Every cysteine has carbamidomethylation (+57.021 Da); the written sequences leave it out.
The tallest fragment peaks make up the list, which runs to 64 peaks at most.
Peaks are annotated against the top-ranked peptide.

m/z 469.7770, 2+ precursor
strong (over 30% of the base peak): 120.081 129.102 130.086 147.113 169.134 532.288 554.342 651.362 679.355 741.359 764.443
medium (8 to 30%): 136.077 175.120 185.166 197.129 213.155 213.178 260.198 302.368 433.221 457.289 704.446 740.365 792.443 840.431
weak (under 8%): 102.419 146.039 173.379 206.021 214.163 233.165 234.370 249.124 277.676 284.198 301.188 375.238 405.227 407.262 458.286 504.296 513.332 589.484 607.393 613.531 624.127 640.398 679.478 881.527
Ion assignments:
y1 +K	147.113
y2 +I	260.198
y3 +F	407.262
b3 +RFE	433.221
b4 +V	532.288
b5 +F	679.355
b6 +I	792.443
y1-H2O	129.102
y1-NH3	130.086
y6-H2O	764.443
a3	405.227
a4	504.296
a5	651.362
imm(F)	120.081
Suggested sequence: RFEVFIK (fairly confident)
Modified residues: none | Formula: C46H71N11O10 | Calculated mass: 937.5385 Da | From protein: Lysine--tRNA ligase, mitochondrial (MSK1, P32048) | Species: Saccharomyces cerevisiae

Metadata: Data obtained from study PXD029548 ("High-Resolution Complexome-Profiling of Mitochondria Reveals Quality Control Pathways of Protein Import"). Sampled organism(s): Saccharomyces cerevisiae. The sample: material: isolated mitochondria; extract: digitonin-solubilised protein complexes, blue native gel slice; fraction: gel slice 113. The enzyme used for digestion was trypsin. The instrument used was Orbitrap Exploris 480.